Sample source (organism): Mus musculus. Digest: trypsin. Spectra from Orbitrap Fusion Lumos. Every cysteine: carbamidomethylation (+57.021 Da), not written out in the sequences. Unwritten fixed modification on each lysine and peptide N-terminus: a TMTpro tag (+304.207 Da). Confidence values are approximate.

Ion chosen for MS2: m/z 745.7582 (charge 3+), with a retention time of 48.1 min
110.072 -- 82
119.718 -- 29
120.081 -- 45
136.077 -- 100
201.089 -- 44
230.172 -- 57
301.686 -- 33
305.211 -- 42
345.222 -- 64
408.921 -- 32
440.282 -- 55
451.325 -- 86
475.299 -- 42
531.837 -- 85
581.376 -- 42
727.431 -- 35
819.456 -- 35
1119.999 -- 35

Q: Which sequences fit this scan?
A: RIDFILVYEDESK
Confidence: confident, 99%

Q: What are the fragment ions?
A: 451.325 (y1 +K) | 345.222 (b3²⁺ +RID) | 475.299 (b5²⁺ +FI) | 531.837 (b6²⁺ +L) | 581.376 (b7²⁺ +V) | 727.431 (b9²⁺ +YE) | 120.081 (imm. F) | 136.077 (imm. Y)

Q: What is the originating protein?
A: Anoctamin-6 (Ano6, Q6P9J9), residues 70 to 82.